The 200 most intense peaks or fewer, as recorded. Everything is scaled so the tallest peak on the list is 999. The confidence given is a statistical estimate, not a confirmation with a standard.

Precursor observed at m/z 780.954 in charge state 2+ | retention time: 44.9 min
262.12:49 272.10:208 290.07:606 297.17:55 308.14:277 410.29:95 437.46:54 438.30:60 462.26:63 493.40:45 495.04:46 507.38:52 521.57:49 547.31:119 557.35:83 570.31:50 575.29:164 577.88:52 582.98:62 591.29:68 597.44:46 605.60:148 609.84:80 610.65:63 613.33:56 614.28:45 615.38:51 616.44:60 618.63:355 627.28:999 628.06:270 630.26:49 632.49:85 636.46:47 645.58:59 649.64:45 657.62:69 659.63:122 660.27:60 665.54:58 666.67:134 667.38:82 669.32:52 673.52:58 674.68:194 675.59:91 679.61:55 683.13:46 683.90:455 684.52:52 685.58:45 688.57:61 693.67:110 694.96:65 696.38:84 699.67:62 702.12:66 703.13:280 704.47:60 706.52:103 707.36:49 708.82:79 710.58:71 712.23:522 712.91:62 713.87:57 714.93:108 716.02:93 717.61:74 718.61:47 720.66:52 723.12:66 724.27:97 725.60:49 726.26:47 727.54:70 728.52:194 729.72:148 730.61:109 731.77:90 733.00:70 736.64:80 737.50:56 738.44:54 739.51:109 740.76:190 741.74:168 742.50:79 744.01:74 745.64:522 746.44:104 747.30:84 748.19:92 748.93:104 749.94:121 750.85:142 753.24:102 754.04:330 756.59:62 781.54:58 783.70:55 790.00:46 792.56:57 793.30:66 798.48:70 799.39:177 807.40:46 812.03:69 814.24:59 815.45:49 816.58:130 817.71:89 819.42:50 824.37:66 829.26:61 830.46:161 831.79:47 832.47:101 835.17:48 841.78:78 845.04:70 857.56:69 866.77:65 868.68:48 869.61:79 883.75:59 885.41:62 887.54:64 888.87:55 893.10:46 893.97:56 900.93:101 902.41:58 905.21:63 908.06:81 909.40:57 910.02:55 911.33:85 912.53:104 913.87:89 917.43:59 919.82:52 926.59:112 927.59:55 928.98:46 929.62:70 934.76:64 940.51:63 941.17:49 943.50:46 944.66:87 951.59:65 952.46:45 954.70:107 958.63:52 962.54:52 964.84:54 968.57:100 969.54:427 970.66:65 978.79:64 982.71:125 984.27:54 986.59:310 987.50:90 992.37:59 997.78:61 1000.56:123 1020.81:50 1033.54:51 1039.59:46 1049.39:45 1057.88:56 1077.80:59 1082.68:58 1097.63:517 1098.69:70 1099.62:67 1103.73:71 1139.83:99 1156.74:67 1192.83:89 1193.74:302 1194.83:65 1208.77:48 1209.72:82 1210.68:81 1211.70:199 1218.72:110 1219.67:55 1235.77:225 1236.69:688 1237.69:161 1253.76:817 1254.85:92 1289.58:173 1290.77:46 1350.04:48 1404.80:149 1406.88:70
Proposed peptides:
  HGLPGIGLSTSLRPR, 99%
Modifications: none
Molecular formula: C68H117N23O19
Monoisotopic mass: 1559.8896 Da
Matched intensity: 33%
Order taken from the database: T10-R13, P14-R15
Peak labels: y2 (272.10); y7 (816.58); y8 (929.62); y9 (986.59); y11 (1156.74); y12 (1253.76); y12++ (627.28); y13++ (683.90); y14++ (712.23); b3 (308.14); b5 (462.26); b6 (575.29); b9 (832.47); b13 (1289.58); y3-H2O (410.29); y7-H2O (798.48); y7-NH3 (799.39); y8-NH3 (912.53); y9-H2O (968.57); y9-NH3 (969.54); y12-NH3 (1236.69); b3-H2O (290.07); b6-H2O (557.35); a6 (547.31); y9-NH3 iso1 (970.66); y9 iso1 (987.50); y12-NH3 iso1 (1237.69); y12 iso1 (1254.85); b13 iso1 (1290.77)

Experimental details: The study covers Mus musculus and Rattus norvegicus. Sample conditions: material: brain membrane fraction; treatment: affinity purification with anti-GBRG2; method: Orbitrap Elite, CID top10. Digest: trypsin. Fragments were measured at unit resolution, so match them within 0.5 m/z.